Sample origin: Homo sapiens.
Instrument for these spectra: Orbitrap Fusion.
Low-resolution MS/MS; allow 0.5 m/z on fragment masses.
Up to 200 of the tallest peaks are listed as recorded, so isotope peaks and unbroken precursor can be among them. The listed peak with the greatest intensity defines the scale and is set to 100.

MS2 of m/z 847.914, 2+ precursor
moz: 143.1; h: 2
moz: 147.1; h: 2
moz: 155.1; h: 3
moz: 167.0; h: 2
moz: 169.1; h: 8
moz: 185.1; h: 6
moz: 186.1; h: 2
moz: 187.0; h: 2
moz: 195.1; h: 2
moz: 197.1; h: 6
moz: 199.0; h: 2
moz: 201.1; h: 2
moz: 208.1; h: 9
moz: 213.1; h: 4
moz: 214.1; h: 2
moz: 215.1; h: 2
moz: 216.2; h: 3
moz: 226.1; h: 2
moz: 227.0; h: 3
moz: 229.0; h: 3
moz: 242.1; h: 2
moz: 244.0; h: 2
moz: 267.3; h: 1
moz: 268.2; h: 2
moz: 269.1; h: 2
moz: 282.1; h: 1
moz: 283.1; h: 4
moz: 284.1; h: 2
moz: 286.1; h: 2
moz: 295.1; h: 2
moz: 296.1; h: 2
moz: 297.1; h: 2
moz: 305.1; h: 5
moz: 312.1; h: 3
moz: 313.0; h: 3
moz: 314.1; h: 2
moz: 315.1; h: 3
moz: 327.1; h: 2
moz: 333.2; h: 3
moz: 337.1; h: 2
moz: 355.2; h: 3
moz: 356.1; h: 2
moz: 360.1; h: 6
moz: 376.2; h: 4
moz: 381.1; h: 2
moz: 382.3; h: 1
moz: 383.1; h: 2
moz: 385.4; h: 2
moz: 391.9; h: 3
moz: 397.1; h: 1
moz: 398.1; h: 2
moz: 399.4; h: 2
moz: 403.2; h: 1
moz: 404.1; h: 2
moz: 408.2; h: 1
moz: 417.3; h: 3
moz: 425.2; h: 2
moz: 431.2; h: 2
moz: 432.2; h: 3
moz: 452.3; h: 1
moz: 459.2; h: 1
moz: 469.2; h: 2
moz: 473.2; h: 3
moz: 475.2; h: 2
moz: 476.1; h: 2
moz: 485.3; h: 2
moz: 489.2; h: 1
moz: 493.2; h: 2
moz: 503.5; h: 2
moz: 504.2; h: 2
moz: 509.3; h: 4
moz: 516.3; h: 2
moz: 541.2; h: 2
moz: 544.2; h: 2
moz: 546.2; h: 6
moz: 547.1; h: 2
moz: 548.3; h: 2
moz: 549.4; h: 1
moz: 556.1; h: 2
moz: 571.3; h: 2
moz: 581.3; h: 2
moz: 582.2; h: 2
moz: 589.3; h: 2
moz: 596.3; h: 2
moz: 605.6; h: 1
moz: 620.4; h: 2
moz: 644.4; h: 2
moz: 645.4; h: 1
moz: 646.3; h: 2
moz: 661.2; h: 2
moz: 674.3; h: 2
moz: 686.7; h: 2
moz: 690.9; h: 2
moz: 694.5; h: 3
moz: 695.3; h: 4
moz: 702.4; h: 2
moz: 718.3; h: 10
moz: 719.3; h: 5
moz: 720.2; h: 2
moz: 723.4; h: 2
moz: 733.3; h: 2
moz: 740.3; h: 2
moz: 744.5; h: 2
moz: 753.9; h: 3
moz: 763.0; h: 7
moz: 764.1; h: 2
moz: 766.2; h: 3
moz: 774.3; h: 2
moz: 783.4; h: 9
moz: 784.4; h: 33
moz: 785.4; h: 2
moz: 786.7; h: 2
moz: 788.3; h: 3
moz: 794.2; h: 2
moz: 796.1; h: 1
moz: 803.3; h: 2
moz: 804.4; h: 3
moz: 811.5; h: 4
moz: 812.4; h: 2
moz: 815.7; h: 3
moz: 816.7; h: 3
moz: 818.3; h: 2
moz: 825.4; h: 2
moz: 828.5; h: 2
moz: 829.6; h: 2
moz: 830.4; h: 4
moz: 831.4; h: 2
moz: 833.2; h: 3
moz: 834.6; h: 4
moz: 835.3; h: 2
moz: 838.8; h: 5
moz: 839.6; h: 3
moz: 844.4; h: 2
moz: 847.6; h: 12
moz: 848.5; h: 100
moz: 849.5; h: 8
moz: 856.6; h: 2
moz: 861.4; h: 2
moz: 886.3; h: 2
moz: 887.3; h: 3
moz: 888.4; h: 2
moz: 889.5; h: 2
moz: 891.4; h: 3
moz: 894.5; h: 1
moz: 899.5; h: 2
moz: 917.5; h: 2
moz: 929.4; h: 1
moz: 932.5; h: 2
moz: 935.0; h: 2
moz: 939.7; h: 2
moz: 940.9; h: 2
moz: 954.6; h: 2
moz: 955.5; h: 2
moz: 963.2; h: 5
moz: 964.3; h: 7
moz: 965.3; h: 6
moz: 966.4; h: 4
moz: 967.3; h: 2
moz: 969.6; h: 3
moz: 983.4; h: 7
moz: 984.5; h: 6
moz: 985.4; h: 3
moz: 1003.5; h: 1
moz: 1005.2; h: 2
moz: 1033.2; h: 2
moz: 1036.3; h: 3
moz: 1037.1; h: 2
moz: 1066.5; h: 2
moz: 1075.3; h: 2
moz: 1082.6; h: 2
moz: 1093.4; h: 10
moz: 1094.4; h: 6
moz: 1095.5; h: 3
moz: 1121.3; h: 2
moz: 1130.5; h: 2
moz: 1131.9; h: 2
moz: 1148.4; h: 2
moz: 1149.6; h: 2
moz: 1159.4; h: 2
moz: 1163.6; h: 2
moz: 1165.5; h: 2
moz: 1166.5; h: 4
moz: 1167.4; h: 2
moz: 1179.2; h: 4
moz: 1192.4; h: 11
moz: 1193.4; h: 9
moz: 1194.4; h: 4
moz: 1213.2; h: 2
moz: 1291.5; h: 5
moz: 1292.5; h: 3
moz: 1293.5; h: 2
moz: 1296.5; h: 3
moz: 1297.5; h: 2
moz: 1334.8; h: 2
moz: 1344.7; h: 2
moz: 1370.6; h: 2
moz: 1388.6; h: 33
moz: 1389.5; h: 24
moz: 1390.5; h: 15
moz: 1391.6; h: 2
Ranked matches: {"VAK(+8)PVVEMDGDEMTR(+10)": "almost certain, 99%"}
Mods: a heavy SILAC label on K3 and a heavy SILAC label on R15 | Chemical formula: C57[13C]12H117N13[15N]6O25S2 | Share of listed intensity explained: 23%
Assigned peaks: 1388.6 is y12 | 1389.5 is y12 iso1 | 1192.4 is y10 | 718.3 is y6 | 1093.4 is y9 | 1193.4 is y10 iso1 | 964.3 is y8 | 763.0 is y13 2+ | 185.1 is y1 | 1094.4 is y9 iso1 | 546.2 is y4 | 1291.5 is y11 | 719.3 is y6 iso1 | 838.8 is prec-H2O 2+ | 376.2 is a4 | 833.2 is y7 | 1292.5 is y11 iso1 | 286.1 is y2 | 143.1 is a2 | 844.4 is b8-H2O | 485.3 is b5-H2O | 1075.3 is y9-H2O | 1370.6 is y12-H2O | 167.0 is y1-H2O | 1149.6 is b11 | 547.1 is y4 iso1 | 661.2 is y5